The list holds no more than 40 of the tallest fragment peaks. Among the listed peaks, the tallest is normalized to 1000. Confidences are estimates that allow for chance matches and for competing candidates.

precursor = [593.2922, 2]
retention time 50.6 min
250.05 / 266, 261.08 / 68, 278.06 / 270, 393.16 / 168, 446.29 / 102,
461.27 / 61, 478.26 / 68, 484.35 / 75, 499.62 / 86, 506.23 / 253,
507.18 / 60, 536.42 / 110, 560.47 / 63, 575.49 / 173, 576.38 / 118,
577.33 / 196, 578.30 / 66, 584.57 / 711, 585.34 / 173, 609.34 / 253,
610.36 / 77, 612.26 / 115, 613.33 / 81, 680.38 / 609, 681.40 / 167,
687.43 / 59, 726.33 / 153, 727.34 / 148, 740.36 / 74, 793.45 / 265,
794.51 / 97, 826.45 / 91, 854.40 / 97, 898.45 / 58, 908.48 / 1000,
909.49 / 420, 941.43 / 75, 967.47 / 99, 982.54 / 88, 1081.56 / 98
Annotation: 446.29 y4, 609.34 y5 +Y, 680.38 y6 +A, 793.45 y7 +I, 908.48 y8 +D, 536.42 y9 2+ +Y, 278.06 b2 +NY, 393.16 b3 +D, 506.23 b4 +I, 577.33 b5 +A, 740.36 b6 +Y, 982.54 b8 +EI, 261.08 b2-NH3, 250.05 a2, 478.26 a4, 584.57 parent-H2O 2+, 507.18 b4 iso1, 578.30 b5 iso1, 610.36 y5 iso1, 681.40 y6 iso1, 794.51 y7 iso1, 909.49 y8 iso1
First choice: NYDIAYEIGK [99%]
Calculated mass: 1184.5714 Da; Precursor error: -1.3 ppm; Explained intensity: 75%; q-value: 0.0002; Protein match: Coenzyme A biosynthesis bifunctional protein CoaBC (coaBC, Q182S7); Position in protein: 304-313; Organism: Clostridioides difficile; Observed mass: 1184.570 Da; Order taken from the database: E7-I8, G9-K10

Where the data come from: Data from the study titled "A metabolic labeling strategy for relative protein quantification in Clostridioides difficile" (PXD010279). Species of origin: Clostridioides difficile 630. Conditions of this sample: strain: 630Δerm; material: cells; extract: cytosolic protein fraction; medium: brain heart infusion (BHI) complex medium; time: late exponential phase; internal standard: 15N-labelled cells grown on 15N-CDCM. The protease here was trypsin. The instrument was LTQ Orbitrap Velos, and the fragmentation method was CID. Fragments were measured at unit resolution, so match them within 0.5 m/z.